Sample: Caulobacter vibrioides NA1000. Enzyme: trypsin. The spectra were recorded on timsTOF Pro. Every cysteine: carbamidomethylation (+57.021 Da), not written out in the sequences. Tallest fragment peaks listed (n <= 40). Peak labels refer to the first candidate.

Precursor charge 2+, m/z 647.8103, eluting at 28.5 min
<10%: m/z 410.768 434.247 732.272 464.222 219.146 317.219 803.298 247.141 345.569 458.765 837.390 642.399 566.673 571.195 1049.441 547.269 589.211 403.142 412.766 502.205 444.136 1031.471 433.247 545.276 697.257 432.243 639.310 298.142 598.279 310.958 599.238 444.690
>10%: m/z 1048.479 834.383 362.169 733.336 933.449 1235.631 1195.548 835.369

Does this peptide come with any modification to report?
No modifications to list.

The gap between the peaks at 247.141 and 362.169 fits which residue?
Spacing 115.028 -> aspartate (D), residue mass 115.027.

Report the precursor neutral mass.
It is 1293.606 Da, since (m/z − 1.00728) × 2 gives that value.

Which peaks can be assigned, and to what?
a2 219.146
b2 247.141
y3 317.219
b3 362.169
internal TDAD 403.142
y4 432.243
y5 547.269
y11 2+ 598.279
y7 733.336
y8 834.383
y9 933.449
y10 1048.479
b10 1049.441
y11 1195.548

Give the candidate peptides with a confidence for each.
VFDVTDADDAVK
How sure: 99%

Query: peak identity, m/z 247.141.
It is b2 at m/z 247.141: the first 2 residues (VF), charge 1+.

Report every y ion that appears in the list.
y3, y4, y5, y7, y8, y9, y10 and y11.

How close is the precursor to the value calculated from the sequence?
We calculate m/z 647.8117, so the error is -2.2 ppm.

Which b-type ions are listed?
b2, b3 and b10.